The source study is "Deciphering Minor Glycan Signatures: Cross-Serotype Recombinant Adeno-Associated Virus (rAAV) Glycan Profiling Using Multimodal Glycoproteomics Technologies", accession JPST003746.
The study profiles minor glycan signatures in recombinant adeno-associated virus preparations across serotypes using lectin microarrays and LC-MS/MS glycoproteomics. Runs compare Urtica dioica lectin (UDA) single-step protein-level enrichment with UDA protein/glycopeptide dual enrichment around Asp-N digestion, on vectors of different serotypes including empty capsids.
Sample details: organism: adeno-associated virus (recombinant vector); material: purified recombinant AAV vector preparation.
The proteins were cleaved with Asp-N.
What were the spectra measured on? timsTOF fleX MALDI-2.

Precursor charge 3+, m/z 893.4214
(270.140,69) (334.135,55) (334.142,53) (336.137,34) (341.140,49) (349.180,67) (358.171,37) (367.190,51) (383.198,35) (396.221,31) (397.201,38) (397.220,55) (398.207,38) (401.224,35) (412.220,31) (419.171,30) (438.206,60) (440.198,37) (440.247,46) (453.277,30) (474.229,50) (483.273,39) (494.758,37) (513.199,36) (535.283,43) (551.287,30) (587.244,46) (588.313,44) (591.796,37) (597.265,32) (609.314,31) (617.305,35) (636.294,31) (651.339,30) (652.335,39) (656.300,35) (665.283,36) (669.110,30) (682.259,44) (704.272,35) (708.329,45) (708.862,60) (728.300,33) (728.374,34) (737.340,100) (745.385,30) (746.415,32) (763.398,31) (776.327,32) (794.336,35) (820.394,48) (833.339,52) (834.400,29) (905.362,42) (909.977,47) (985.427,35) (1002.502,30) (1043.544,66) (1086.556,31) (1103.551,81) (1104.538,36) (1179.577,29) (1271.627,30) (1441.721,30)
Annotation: 737.34 (b7), 1103.55 (b11), 438.21 (b4), 334.14 (y3), 341.14 (b3), 551.29 (b5), 1271.63 (b13), 1441.72 (b15), 1002.50 (b10), 834.40 (b8)
Possible sequences:
#1 DPQPLGEPPATPAAVGPTTM[+15.9949]ASGGGAPM[+15.9949]A, probability 90%
Modifications: oxidation on M20 and oxidation on M28
Precursor mass error: +2.2 ppm
Matched intensity: 19%
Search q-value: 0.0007
Observed mass: 2677.242 Da